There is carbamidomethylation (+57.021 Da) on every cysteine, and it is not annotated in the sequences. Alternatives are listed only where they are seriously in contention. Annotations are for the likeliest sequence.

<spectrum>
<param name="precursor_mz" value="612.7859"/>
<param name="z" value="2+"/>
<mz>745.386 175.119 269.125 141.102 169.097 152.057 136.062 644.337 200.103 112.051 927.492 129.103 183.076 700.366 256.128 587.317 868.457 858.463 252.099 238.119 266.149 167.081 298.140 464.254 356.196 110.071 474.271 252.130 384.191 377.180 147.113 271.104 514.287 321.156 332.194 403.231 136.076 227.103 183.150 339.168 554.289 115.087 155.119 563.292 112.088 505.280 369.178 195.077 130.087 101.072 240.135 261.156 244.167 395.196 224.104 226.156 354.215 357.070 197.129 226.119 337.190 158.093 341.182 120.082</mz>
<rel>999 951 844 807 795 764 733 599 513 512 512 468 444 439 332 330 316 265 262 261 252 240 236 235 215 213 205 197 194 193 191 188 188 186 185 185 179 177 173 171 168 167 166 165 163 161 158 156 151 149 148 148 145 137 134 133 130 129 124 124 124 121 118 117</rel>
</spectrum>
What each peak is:
  175.119 y_1
  377.180 y_3
  587.317 y_5
  644.337 y_6
  745.386 y_7
  858.463 y_8
  200.103 b_2
  158.093 y_1-17
  927.492 y_9-98
  464.254 y_9-98(2+)
  183.076 b_2-17
  269.125 b_3-98
  238.119 internal-TGP-18
  256.128 internal-TGP
  101.072 imm. Q
  112.088 imm. R-17
Candidates:
1) AQS[+79.9663]ITGPLSDR - 99%
Modifications: phosphorylation on S3; Intensity explained: 37%; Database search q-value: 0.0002; Organism: Neurospora crassa

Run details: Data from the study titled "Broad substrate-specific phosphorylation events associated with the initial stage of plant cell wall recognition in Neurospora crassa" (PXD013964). Sampled organism(s): Neurospora crassa. The protease used was trypsin. Which instrument? Q Exactive.